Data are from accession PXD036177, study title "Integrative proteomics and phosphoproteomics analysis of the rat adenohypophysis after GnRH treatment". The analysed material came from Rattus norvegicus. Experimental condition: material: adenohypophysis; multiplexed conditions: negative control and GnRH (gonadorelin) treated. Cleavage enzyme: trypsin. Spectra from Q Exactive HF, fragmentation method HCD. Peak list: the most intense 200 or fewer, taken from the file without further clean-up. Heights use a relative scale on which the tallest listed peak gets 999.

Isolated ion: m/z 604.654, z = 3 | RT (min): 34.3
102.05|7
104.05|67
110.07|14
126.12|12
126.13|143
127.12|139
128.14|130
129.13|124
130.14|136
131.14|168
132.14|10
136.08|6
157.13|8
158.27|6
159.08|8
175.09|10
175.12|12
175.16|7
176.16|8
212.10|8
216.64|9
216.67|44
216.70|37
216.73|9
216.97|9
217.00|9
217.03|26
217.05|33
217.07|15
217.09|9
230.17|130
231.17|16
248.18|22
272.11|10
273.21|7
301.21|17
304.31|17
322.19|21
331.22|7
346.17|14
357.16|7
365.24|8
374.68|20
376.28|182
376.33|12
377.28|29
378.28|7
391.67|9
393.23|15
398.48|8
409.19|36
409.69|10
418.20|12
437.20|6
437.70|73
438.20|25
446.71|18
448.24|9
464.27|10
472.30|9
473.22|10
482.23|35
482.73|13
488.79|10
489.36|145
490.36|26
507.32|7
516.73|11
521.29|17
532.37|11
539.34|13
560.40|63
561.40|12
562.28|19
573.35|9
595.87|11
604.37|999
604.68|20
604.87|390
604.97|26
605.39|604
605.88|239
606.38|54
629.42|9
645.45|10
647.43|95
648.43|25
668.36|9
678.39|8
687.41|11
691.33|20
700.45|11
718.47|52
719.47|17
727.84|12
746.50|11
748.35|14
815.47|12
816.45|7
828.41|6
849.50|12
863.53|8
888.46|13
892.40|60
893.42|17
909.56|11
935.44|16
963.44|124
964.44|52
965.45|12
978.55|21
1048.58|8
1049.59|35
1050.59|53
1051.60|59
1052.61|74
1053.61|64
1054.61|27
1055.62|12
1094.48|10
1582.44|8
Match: (+229.16)-SMNEGSGAMASALK(+229.16), probability 0.99
Modified residues: a TMT 6/10/11-plex tag on the N-terminus and a TMT 6/10/11-plex tag on K14 | Matched intensity: 36% | Backbone bonds with an ion: 11 of 13 | Protein: Mannose-6-phosphate isomerase (Mpi, Q68FX1) | Species: Rattus norvegicus | Observed mass: 1810.940 Da | Stretches of unproven order: S1-M2, S6-G7
Fragment ions: 102.05 (Imm-E), 104.05 (Imm-M), 126.12 (tag reporter), 126.13 (tag reporter), 127.12 (tag reporter), 128.14 (tag reporter), 129.13 (tag reporter), 130.14 (tag reporter), 131.14 (tag reporter), 132.14 (tag reporter 13C), 159.08 (internal-AS), 230.17 (whole tag), 231.17 (whole tag 13C), 376.28 (y1), 377.28 (y1 13C), 378.28 (y1 13C2), 448.24 (b2), 489.36 (y2), 490.36 (y2 13C), 560.40 (y3), 561.40 (y3 13C), 562.28 (b3), 629.42 (y4-H2O), 647.43 (y4), 648.43 (y4 13C), 691.33 (b4), 700.45 (y5-H2O), 718.47 (y5), 748.35 (b5), 849.50 (y6), 892.40 (b7), 963.44 (b8), 964.44 (b8 13C), 965.45 (b8 13C2), 1094.48 (b9)